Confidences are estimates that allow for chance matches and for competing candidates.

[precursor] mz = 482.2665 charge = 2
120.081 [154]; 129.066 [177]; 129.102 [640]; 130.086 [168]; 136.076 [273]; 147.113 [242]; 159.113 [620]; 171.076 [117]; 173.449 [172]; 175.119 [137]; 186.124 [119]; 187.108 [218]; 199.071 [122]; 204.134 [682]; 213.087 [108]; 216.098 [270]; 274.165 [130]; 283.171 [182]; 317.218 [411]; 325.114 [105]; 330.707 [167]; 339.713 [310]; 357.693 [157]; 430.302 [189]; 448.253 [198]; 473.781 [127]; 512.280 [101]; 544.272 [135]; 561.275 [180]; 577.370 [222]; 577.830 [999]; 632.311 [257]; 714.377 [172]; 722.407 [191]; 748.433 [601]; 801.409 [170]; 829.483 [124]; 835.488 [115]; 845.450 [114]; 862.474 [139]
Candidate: TNGNFLLGK, near certain
Mods: none
Chemical formula: C43H70N12O13
Calculated monoisotopic mass: 962.5185 Da
Share of listed intensity explained: 44%
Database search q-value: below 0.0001
Neutral mass: 962.518 Da
Peak annotations: 120.081 immonium F, 129.102 y1-H2O, 130.086 y1-NH3, 147.113 y1, 186.124 y2-H2O, 187.108 y2-NH3, 199.071 b2-NH3, 204.134 y2, 216.098 b2, 317.218 y3, 430.302 y4, 577.370 y5, 748.433 y7, 845.450 y8-NH3, 862.474 y8

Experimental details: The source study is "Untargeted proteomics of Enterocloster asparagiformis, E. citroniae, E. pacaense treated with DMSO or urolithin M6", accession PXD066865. The sample: material: cell lysate; treatment: vehicle (DMSO); time: 4 h. Digestion enzyme: trypsin. The instrument used was Orbitrap Fusion.